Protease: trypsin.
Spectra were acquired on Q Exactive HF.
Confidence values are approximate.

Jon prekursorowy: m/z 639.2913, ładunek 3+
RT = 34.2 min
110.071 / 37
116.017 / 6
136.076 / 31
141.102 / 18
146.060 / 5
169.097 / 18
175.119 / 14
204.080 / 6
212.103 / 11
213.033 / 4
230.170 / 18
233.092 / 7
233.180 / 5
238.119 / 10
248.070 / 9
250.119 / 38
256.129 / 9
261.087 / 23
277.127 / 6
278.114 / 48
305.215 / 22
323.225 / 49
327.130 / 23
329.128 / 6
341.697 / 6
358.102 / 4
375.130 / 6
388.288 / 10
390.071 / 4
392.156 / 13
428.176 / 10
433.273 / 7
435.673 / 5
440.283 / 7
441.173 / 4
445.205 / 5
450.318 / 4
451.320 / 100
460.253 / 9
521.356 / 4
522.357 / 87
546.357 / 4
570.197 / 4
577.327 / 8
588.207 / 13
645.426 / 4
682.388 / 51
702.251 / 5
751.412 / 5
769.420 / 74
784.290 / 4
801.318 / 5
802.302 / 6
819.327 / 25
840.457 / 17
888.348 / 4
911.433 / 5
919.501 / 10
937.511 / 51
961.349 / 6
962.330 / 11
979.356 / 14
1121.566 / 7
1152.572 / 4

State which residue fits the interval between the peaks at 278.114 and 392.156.
The spacing comes out at 114.042. That corresponds to asparagine (N), residue mass 114.043.

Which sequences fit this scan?
  NYNPNDTC[Carbamidomethyl]PASC[Carbamidomethyl]AK[TMTpro]	very strong

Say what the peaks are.
imm(Y) = 136.076 | int(PA-CO) = 141.102 | int(PA) = 169.097 | int(NP) = 212.103 | int(PAS-H2O) = 238.119 | int(SC[Carbamidomethyl]) = 248.070 | a_2 = 250.119 | int(PAS) = 256.129 | b_2-NH3 = 261.087 | b_2 = 278.114 | intact tag = 305.215 | int(PND) = 327.130 | int(C[Carbamidomethyl]PA) = 329.128 | y_3++ = 341.697 | b_3-NH3 = 375.130 | b_3 = 392.156 | int(PNDT) = 428.176 | int(NPND) = 441.173 | y_1 = 451.320 | y_6-H2O++ = 460.253 | y_2 = 522.357 | int(PNDTC[Carbamidomethyl]) = 588.207 | y_3 = 682.388 | y_4-H2O = 751.412 | y_4 = 769.420 | b_7-H2O = 801.318 | b_7-NH3 = 802.302 | b_7 = 819.327 | y_5 = 840.457 | y_6-H2O = 919.501 | y_6 = 937.511 | b_8-H2O = 961.349 | b_8-NH3 = 962.330 | b_8 = 979.356

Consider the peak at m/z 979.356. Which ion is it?
Peak at m/z 979.356, assigned b_8: the first 8 residues (NYNPNDTC), charge 1+.

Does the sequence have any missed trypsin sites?
None.

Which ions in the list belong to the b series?
b2, b3, b7 and b8.